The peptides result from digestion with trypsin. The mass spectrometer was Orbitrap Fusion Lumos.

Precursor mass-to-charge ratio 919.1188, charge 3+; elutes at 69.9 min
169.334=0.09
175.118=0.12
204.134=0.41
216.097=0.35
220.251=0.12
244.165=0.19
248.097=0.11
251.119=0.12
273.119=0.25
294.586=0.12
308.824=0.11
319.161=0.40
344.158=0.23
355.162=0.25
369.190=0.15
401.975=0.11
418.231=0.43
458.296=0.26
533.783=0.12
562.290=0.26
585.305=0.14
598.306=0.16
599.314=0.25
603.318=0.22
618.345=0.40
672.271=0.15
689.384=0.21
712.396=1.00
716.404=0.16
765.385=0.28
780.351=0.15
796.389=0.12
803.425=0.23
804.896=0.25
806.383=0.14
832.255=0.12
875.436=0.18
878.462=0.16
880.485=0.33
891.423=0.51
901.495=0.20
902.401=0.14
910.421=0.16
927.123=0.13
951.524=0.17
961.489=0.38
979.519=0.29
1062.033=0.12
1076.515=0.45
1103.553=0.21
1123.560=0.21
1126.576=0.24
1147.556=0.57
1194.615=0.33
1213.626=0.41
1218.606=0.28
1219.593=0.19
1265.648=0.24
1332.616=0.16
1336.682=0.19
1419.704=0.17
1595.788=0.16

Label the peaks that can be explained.
712.396 = b7, 1147.556 = y12, 1076.515 = y11, 418.231 = y4, 204.134 = y2, 618.345 = y6, 319.161 = y3, 961.489 = y10, 1194.615 = b13, 880.485 = b9, 1218.606 = y13, 562.290 = b12^2, 273.119 = int. ASN, 804.896 = b18^2, 355.162 = int. PAAD, 599.314 = b6, 1265.648 = b14, 344.158 = int. AASN, 803.425 = y8, 689.384 = y7, 1123.560 = b12, 1336.682 = b15, 1219.593 = y27-17^2, 951.524 = b10, 796.389 = b18-17^2, 533.783 = b11^2

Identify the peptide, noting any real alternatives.
KGDGLQLPAADGAAASNAADSANASLVN[Deamidated]GK (very high)

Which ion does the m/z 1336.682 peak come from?
m/z: 1336.682 | Ion: b15 | Description: the first 15 residues (KGDGLQLPAADGAAA), charge 1+